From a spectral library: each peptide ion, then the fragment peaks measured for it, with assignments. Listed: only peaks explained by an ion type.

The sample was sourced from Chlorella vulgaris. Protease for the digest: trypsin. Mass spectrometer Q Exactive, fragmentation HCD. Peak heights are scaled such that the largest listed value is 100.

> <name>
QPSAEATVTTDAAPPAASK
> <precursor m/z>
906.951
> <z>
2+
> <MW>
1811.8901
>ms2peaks
mz[129.102]=4 = y1-H2O
mz[130.087]=2 = y1-NH3
mz[131.082]=3 = int(SA-CO)
mz[147.113]=3 = y1
mz[159.076]=6 = int(SA)
mz[201.087]=4 = int(AE)
mz[208.108]=8 = b2-H2O
mz[209.092]=5 = b2-NH3
mz[226.119]=3 = b2
mz[234.145]=8 = y2
mz[240.135]=2 = int(AAP)
mz[266.149]=9 = int(APP)
mz[288.119]=11 = int(SAE)
mz[295.140]=2 = b3-H2O
mz[296.123]=12 = b3-NH3
mz[305.182]=7 = y3
mz[313.150]=2 = b3
mz[337.186]=13 = int(AAPP)
mz[359.154]=4 = int(SAEA)
mz[366.178]=3 = b4-H2O
mz[367.160]=15 = b4-NH3
mz[385.172]=2 = int(PSAE)
mz[424.222]=4 = int(PPAAS)
mz[473.272]=10 = y5
mz[495.217]=5 = b5-H2O
mz[496.203]=22 = b5-NH3
mz[552.314]=8 = y6-H2O
mz[566.258]=3 = b6-H2O
mz[567.240]=8 = b6-NH3
mz[570.324]=100 = y6
mz[641.361]=10 = y7
mz[667.307]=4 = b7-H2O
mz[668.288]=6 = b7-NH3
mz[712.397]=7 = y8
mz[766.370]=3 = b8-H2O
mz[827.425]=5 = y9
mz[897.947]=36 = precursor-H2O²⁺
mz[928.473]=7 = y10
mz[1029.521]=19 = y11
mz[1083.493]=5 = b11-H2O
mz[1128.587]=8 = y12
mz[1154.535]=5 = b12-H2O
mz[1225.568]=19 = b13-H2O
mz[1229.635]=9 = y13
mz[1300.681]=7 = y14
Reliability: 99%

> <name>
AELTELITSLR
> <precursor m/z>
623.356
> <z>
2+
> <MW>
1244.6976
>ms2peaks
mz[102.055]=46 = E immonium
mz[173.092]=53 = a2
mz[175.119]=49 = y1
mz[201.087]=100 = b2
mz[358.212]=29 = y3-NH3
mz[375.235]=13 = y3
mz[476.281]=40 = y4
mz[589.366]=48 = y5
mz[702.451]=49 = y6
mz[932.541]=59 = y8
mz[1045.625]=28 = y9
Reliability: 99%